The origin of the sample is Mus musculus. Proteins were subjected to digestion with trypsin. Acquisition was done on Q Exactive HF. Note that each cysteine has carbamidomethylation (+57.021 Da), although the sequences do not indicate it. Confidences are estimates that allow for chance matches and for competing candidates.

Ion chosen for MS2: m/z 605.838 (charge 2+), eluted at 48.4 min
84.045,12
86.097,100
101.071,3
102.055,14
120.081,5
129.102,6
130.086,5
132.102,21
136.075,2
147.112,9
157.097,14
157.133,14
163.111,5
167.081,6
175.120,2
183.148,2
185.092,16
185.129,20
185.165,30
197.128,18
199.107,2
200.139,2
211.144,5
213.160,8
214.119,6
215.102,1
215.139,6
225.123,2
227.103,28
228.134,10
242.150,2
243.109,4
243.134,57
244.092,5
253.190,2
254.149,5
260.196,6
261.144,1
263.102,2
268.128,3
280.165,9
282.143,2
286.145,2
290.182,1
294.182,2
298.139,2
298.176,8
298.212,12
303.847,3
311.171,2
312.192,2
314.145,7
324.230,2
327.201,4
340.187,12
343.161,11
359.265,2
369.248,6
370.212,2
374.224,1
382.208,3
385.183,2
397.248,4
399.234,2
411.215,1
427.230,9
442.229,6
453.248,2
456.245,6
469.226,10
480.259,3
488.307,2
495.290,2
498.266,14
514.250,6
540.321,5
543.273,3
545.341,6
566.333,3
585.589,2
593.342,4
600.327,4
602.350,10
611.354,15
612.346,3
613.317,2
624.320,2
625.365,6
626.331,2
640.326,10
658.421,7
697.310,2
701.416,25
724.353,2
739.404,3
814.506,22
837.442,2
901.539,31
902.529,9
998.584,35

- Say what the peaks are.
  84.045 -> imm. E-H2O | 86.097 -> imm. L/I | 102.055 -> imm. E | 132.102 -> y1+ | 157.133 -> a2+ | 185.129 -> b2+ | 242.150 -> int(IAG) | 243.109 -> int(AGGG) | 243.134 -> y2-H2O+ | 261.144 -> y2+ | 298.139 -> int(APE) | 298.212 -> b3+ | 340.187 -> int(PEI) | 369.248 -> b4+ | 374.224 -> y3+ | 469.226 -> int(PEIE) | 540.321 -> b7+ | 593.342 -> b8-H2O+ | 600.327 -> y5+ | 611.354 -> b8+ | 837.442 -> b10+

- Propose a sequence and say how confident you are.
  ALIAGGGAPEIEL (prob. 99%)

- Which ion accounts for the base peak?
  The ion imm. L/I accounts for m/z 86.097: the immonium ion of leucine or isoleucine.

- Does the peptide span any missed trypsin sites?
  It has none.

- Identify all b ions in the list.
  b2, b3, b4, b7, b8 and b10.